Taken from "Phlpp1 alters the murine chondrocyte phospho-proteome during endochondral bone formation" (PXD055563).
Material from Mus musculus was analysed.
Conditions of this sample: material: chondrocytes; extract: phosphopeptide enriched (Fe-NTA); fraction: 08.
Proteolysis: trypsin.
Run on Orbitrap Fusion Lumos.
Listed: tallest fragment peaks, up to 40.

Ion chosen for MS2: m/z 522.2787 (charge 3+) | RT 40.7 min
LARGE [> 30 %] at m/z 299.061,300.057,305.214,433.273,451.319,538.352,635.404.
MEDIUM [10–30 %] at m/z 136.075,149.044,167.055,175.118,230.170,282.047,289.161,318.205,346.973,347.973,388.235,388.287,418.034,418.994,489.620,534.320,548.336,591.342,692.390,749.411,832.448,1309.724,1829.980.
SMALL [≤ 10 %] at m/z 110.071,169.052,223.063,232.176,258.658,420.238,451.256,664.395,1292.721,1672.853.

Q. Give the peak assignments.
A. 451.319 (y(1)), 538.352 (y(2)), 635.404 (y(3)), 318.205 (y(3)^2), 433.273 (b(1)), 534.320 (b(2)), 591.342 (b(3)), 692.390 (b(4)), 749.411 (b(5)), 388.235 (y(5)-98^2), 832.448 (b(6)-98), 664.395 (a(4)), 489.620 (prec-98^3), 305.214 (whole tag)

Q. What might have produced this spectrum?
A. (+304.21)-QTGTGT(+79.97)PSK(+304.21)
Confidence in the match: firm

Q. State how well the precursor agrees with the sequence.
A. theoretical_mz=522.2791; error=-0.8 ppm.